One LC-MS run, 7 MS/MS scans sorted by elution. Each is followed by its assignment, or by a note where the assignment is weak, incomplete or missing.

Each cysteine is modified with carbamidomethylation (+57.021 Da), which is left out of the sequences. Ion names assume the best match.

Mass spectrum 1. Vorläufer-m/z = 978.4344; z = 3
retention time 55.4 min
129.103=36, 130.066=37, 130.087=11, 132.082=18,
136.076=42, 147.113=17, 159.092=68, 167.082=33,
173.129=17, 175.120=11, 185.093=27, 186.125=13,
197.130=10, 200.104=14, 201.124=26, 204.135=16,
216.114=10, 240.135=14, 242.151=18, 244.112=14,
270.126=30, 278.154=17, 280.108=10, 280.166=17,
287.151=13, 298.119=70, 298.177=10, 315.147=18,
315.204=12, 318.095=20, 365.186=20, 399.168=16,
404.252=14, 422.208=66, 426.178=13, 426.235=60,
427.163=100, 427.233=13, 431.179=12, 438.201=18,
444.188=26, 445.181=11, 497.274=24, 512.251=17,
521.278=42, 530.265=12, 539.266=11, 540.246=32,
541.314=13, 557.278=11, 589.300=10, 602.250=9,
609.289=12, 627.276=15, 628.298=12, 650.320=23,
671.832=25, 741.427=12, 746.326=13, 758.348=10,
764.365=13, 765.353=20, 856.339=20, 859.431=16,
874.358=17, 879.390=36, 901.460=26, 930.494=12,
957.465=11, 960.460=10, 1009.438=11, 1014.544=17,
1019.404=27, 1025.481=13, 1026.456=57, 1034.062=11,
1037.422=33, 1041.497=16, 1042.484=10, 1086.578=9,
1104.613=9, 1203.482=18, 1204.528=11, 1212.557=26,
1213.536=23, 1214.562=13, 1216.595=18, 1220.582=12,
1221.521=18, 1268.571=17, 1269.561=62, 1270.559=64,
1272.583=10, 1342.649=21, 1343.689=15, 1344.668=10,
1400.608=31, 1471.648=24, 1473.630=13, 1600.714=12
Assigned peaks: y1-H2O at 129.103, y1-NH3 at 130.087, imm Y at 136.076, y1 at 147.113, imm W at 159.092, internal PS-H2O at 167.082, internal IS-CO at 173.129, internal PS at 185.093, internal QA at 200.104, internal IS at 201.124, internal LQ at 242.151, y2 at 278.154, internal PSL-H2O at 280.166, a2 at 287.151, b2-NH3 at 298.119, internal PSL at 298.177, b2 at 315.147, internal SDD at 318.095, y3 at 365.186, y4 at 422.208, b3-H2O at 426.178, internal PSLQ at 426.235, b3-NH3 at 427.163, internal ISDD at 431.179, b3 at 444.188, internal PSLQA at 497.274, y5 at 521.278, b4-H2O at 539.266, b4-NH3 at 540.246, b4 at 557.278, b5-NH3 at 627.276, y6 at 650.320, y7 at 765.353, b7-H2O at 856.339, b7 at 874.358, y8 at 879.390, y9-NH3 at 1009.438, b8-H2O at 1019.404, y9 at 1026.456, b8 at 1037.422, b10-H2O at 1203.482, y10 at 1212.557, b10 at 1221.521, y11 at 1269.561, y11 isotope at 1270.559, y12 at 1400.608, y13 at 1471.648
Candidate: QWEISDDYPSLQAMGWFNN(deam)EVGSMK (confidence 55%) / QWEISDDYPSLQAMGWFN(deam)NEVGSMK (confidence 45%)
Source protein: Beta-crystallin A3 (CRYBA1, P05813)

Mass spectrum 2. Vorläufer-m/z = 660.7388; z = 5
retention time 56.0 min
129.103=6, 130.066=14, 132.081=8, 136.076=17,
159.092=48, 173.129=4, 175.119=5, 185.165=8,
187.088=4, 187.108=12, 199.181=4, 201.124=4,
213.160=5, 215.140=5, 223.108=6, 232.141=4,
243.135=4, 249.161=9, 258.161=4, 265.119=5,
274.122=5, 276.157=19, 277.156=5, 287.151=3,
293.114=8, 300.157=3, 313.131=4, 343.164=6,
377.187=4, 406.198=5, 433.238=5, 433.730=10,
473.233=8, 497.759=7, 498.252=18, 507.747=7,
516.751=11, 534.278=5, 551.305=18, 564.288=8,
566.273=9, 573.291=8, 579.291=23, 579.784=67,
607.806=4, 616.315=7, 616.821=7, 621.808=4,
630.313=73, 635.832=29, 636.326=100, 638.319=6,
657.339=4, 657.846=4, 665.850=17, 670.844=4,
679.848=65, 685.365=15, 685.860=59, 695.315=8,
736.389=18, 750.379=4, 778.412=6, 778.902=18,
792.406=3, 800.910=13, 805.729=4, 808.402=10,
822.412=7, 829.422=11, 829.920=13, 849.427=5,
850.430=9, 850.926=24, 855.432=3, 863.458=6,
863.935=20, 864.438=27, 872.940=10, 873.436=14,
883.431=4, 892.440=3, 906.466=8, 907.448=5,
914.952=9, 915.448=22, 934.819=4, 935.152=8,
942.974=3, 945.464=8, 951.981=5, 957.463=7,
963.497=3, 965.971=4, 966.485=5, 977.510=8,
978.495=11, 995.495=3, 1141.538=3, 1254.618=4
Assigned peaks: imm Y at 136.076, imm W at 159.092, internal SL-CO at 173.129, y1 at 175.119, internal VL-CO at 185.165, internal SL at 201.124, internal VL at 213.160, internal EI-CO at 215.140, y2 at 232.141, internal EI at 243.135, internal LY-CO at 249.161, internal YE-CO at 265.119, y4^2+ at 276.157, internal LY at 277.156, b2-NH3 at 287.151, internal YE at 293.114, internal LEG at 300.157, internal LYE at 406.198, y7^2+ at 433.238, b7^2+ at 473.233, y8^2+ at 497.759, b8-H2O^2+ at 507.747, b8^2+ at 516.751, b13^3+ at 534.278, y4 at 551.305, b9-H2O^2+ at 564.288, b4 at 566.273, b9^2+ at 573.291, y9^2+ at 579.291, b10^2+ at 630.313, y10^2+ at 635.832, parent-NH3^5+ at 657.339, b11-H2O^2+ at 670.844, b11^2+ at 679.848, y11^2+ at 685.365, b5 at 695.315, b12^2+ at 736.389, y12^2+ at 778.412, b13^2+ at 800.910, b6 at 808.402, b14^2+ at 829.422, b14^2+ isotope at 829.920, y14^2+ at 850.430, b15-H2O^2+ at 863.935, b15-H2O^2+ isotope at 864.438, b15^2+ at 872.940, b15^2+ isotope at 873.436, y15^2+ at 914.952, b7 at 945.464, b16-NH3^2+ at 957.463, b16^2+ at 965.971
Candidate: FRFN(deam)EIHSLNVLEGSWVLYELSNYRGR (confidence 95%)
Molecular formula: C151H223N41O43
Backbone bonds with an ion: 20 of 26
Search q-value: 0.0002
Source protein: Gamma-crystallin D (CRYGD, P07320)
Residues whose order the peaks leave open: F1-N4, L21-N23, Y24-R25

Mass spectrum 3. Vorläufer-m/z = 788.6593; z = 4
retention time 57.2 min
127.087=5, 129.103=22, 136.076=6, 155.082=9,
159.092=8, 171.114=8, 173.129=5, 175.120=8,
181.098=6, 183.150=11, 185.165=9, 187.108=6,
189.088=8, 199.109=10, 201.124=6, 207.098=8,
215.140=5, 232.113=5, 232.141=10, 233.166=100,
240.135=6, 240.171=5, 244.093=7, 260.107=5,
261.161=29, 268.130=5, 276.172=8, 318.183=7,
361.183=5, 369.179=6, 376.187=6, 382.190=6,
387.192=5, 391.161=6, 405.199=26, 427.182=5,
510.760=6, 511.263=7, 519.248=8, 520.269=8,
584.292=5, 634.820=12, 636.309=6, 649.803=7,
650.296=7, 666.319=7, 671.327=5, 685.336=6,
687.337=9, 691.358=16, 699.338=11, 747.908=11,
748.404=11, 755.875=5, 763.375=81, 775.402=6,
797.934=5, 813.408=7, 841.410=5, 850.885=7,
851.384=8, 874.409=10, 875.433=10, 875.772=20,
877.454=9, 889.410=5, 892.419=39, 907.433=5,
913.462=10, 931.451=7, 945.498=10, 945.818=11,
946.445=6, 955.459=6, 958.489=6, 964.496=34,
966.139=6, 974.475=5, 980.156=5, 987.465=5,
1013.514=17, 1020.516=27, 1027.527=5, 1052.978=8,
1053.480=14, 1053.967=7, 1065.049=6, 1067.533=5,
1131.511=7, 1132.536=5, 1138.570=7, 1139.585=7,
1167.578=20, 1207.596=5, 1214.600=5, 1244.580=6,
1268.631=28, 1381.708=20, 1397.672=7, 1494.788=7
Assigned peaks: internal GP-CO at 127.087, internal GP at 155.082, imm W at 159.092, y1 at 175.120, y3^2+ at 181.098, internal LT at 215.140, internal CV-CO at 232.113, y2 at 232.141, a2 at 233.166, internal CV at 260.107, b2 at 261.161, internal FK at 276.172, b3 at 318.183, y3 at 361.183, y7^2+ at 382.190, y9^2+ at 510.760, y9^2+ isotope at 511.263, y5 at 519.248, y10^2+ at 584.292, y11^2+ at 634.820, y6 at 666.319, y12^2+ at 691.358, y13^2+ at 747.908, y13^2+ isotope at 748.404, y7 at 763.375, y20^3+ at 775.402, y21^3+ at 813.408, y8-H2O at 874.409, y22^3+ at 875.433, y22^3+ isotope at 875.772, y15^2+ at 877.454, y8 at 892.419, y24^3+ at 945.498, y25^3+ at 964.496, y26^3+ at 1013.514, y9 at 1020.516, y10 at 1167.578, b10 at 1214.600, y11 at 1268.631, y12 at 1381.708, y13 at 1494.788
Candidate: IFGPIWNRDN(deam)IACVILTFKEPFGTEGR (confidence 55%) / IFGPIWN(deam)RDNIACVILTFKEPFGTEGR (confidence 40%)
Source protein: Glucose-6-phosphate 1-dehydrogenase (G6PD, P11413)

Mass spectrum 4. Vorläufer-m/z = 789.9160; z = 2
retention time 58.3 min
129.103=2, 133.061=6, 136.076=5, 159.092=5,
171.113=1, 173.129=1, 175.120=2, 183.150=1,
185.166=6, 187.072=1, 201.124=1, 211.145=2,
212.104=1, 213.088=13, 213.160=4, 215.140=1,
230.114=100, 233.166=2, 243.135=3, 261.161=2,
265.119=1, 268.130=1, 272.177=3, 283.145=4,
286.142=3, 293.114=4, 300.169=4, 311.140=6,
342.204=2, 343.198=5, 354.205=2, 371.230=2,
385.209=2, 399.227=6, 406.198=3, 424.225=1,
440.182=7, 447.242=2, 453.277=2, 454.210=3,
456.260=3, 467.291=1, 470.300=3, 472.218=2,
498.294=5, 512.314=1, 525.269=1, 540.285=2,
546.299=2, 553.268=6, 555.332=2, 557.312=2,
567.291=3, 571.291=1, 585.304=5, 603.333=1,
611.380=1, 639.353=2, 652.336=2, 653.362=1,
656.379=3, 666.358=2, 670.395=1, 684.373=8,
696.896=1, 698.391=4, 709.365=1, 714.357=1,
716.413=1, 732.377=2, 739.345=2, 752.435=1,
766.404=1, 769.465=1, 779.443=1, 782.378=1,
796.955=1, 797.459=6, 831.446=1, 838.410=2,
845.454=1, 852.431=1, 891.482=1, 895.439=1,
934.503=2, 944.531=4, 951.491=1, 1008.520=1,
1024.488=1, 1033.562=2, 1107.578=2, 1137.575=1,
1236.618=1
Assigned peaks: y1 at 133.061, imm Y at 136.076, imm W at 159.092, internal LP-CO at 183.150, a2 at 185.166, internal EG at 187.072, internal LP at 211.145, y2-H2O at 212.104, y2-NH3 at 213.088, b2 at 213.160, internal LE-CO at 215.140, y2 at 230.114, internal IF-CO at 233.166, internal LE at 243.135, internal IF at 261.161, internal YE-CO at 265.119, internal EGV-H2O at 268.130, internal WI-CO at 272.177, internal FY-CO at 283.145, internal EGV at 286.142, internal YE at 293.114, internal WI at 300.169, internal FY at 311.140, b3 at 342.204, y3 at 343.198, a4 at 371.230, b4 at 399.227, internal YEL at 406.198, internal IFY at 424.225, internal FYE at 440.182, internal WIF at 447.242, internal GVWI at 456.260, a5 at 470.300, internal EGVW at 472.218, b5 at 498.294, internal IFYE at 553.268, a6 at 656.379, b6-H2O at 666.358, b6 at 684.373, a7 at 769.465, b7-H2O at 779.443, y6 at 782.378, b7 at 797.459, b8 at 944.531, b9 at 1107.578, b10 at 1236.618
Candidate: VLEGVWIFYELPN (confidence 99%)
Molecular formula: C78H111N15O20
Backbone bonds with an ion: 11 of 12
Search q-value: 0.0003
Source protein: Gamma-crystallin S (CRYGS, P22914)
Specificity: one end was not made by the enzyme
Residues whose order the peaks leave open: V1-L2

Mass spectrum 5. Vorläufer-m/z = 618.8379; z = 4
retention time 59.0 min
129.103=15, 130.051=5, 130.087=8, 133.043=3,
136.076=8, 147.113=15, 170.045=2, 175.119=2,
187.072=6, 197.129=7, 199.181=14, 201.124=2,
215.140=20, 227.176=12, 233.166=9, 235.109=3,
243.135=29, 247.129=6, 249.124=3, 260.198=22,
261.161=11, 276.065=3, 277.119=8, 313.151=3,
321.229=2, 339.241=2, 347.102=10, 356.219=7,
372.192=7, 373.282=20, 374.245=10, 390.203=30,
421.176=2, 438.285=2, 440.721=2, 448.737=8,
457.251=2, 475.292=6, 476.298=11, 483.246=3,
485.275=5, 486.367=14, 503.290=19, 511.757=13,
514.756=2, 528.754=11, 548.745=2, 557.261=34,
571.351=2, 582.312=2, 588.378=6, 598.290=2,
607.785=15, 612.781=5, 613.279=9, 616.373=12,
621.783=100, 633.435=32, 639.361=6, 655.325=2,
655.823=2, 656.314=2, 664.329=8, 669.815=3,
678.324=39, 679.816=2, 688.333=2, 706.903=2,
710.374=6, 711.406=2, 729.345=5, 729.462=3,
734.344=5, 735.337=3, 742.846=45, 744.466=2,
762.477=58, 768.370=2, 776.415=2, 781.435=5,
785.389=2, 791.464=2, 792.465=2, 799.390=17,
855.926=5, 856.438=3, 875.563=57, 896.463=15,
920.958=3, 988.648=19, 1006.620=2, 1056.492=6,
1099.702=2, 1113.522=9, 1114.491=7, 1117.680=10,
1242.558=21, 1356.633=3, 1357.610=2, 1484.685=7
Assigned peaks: y1-H2O at 129.103, y1-NH3 at 130.087, imm C(cam) at 133.043, imm Y at 136.076, y1 at 147.113, internal AD at 187.072, internal IL-CO at 199.181, internal Q(deam)L-CO at 215.140, internal IL at 227.176, internal FL-CO at 233.166, internal YA at 235.109, internal Q(deam)L at 243.135, internal EF-CO at 249.124, y2 at 260.198, internal FL at 261.161, internal DC at 276.065, internal EF at 277.119, b3-H2O at 321.229, b3 at 339.241, internal ADC at 347.102, internal LEI at 356.219, internal LEF-H2O at 372.192, y3 at 373.282, internal FLL at 374.245, internal LEF at 390.203, internal YAAD at 421.176, y7^2+ at 438.285, b8^2+ at 448.737, b4 at 476.298, y4 at 486.367, internal ILEF at 503.290, b9^2+ at 528.754, b10-NH3^2+ at 548.745, b10^2+ at 557.261, b11-H2O^2+ at 612.781, b11^2+ at 621.783, y5 at 633.435, b5 at 639.361, b12-NH3^2+ at 669.815, b12^2+ at 678.324, b13^2+ at 742.846, y6-H2O at 744.466, y6 at 762.477, b7 at 781.435, b14^2+ at 799.390, b15^2+ at 855.926, y7 at 875.563, b8 at 896.463, y8 at 988.648, b9 at 1056.492, b10 at 1113.522, y9 at 1117.680, b11 at 1242.558, b13 at 1484.685
Candidate: KPLHYAADCGQ(deam)LEILEFLLLK (confidence 99%)
Molecular formula: C115H182N26O32S
Backbone bonds with an ion: 17 of 20
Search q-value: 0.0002
Source protein: Myotrophin (MTPN, P58546)
Residues whose order the peaks leave open: K1-L3

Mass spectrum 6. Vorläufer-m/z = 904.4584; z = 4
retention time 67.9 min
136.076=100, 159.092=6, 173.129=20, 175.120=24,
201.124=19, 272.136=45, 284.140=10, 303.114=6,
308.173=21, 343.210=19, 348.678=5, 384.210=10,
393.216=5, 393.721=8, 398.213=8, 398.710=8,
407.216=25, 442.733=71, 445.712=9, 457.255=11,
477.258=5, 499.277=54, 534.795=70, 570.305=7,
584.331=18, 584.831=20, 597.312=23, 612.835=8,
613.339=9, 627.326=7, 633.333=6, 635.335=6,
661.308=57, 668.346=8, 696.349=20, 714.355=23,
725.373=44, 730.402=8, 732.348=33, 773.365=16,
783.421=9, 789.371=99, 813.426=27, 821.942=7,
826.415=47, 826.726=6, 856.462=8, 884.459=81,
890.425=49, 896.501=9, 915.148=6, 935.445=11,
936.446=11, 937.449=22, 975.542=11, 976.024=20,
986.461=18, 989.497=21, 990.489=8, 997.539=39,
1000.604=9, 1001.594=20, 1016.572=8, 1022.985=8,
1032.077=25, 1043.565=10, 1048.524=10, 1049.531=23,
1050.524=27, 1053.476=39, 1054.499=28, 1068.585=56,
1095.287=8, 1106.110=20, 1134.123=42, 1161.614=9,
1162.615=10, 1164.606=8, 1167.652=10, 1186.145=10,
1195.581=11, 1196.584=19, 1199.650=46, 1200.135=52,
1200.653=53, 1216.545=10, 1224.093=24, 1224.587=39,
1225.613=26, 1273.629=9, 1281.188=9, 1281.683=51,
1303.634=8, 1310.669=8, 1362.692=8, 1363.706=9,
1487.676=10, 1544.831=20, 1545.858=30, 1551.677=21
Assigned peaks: imm Y at 136.076, internal SL-CO at 173.129, y1 at 175.120, internal SL at 201.124, b2 at 272.136, internal LGH at 308.173, y3 at 343.210, b7-H2O^2+ at 348.678, b8-H2O^2+ at 398.213, b8^2+ at 407.216, b9^2+ at 442.733, y9^2+ at 445.712, y4 at 457.255, b10^2+ at 499.277, b11^2+ at 534.795, b5 at 570.305, b12^2+ at 584.331, b12^2+ isotope at 584.831, y6-CH4SO at 597.312, b13^2+ at 612.835, b13^2+ isotope at 613.339, b6 at 627.326, y6 at 661.308, y7-CH4SO at 668.346, b7-H2O at 696.349, b7 at 714.355, y8-CH4SO at 725.373, y7 at 732.348, y8 at 789.371, b8 at 813.426, b17^2+ at 821.942, y9-CH4SO at 826.415, a9 at 856.462, b9 at 884.459, y9 at 890.425, b20^2+ at 975.542, y18^2+ at 986.461, b10 at 997.539, b21^2+ at 1032.077, y10 at 1053.476, b11 at 1068.585, b23^2+ at 1134.123, b12 at 1167.652, y22^2+ at 1195.581, b24^2+ at 1199.650, y11 at 1216.545, y23^2+ at 1224.093, y23^2+ isotope at 1224.587, y24^2+ at 1273.629, b25^2+ at 1281.188, b25^2+ isotope at 1281.683, b26^2+ at 1362.692, y14-CH4SO at 1487.676, y14 at 1551.677
Candidate: RN(deam)GQLGSVALAVGFSLALGHLFGMYYTGAGM(ox)NPAR via the M+1 peak (confidence 90%)
Molecular formula: C161H249N45O46S2
Backbone bonds with an ion: 23 of 34
Source protein: Lens fiber major intrinsic protein (MIP, P30301)
Residues whose order the peaks leave open: R1-N2, G3-L5, F14-A17, L18-H20, F22-G23, G30-M31, P33-A34

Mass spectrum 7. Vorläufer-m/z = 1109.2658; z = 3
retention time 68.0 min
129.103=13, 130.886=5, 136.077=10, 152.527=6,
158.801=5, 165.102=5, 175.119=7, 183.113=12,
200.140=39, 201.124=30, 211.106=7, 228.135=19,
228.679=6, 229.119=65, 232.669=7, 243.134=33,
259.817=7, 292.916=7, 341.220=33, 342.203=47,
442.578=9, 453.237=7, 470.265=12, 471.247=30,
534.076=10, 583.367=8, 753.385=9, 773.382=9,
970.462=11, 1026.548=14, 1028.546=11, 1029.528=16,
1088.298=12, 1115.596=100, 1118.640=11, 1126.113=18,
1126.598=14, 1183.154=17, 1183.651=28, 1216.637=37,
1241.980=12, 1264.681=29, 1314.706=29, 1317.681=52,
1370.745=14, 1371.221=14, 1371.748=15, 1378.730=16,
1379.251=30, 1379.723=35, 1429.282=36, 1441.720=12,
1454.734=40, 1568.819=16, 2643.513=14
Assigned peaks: imm Y at 136.077, y1 at 175.119, internal IS-H2O at 183.113, a2 at 200.140, internal IS at 201.124, b2-NH3 at 211.106, b2 at 228.135, internal EV at 229.119, internal LE at 243.134, b3 at 341.220, internal LEV at 342.203, b4-NH3 at 453.237, b4 at 470.265, y19^2+ at 1026.548, y11 at 1115.596, y21^2+ at 1126.598, y22^2+ at 1183.154, y22^2+ isotope at 1183.651, y12 at 1216.637, y23^2+ at 1264.681, y13 at 1317.681, b12-NH3 at 1370.745, b12-NH3 isotope at 1371.748, y25^2+ at 1379.251, y14 at 1454.734
Candidate: NLLEVQTYISILQ(deam)Q(deam)IIHTTPPASIVTSGMR (confidence 65%)

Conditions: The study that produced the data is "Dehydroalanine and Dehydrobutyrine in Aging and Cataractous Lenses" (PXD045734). Sample from Homo sapiens. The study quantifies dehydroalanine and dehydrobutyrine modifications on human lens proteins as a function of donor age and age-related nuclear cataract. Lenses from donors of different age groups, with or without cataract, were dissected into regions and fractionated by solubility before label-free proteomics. Conditions of this sample: material: lens fiber cells; extract: urea-insoluble fraction; lens region: outer nucleus. Digestion enzyme: trypsin. Tandem mass spectra were obtained on Q Exactive by means of HCD fragmentation.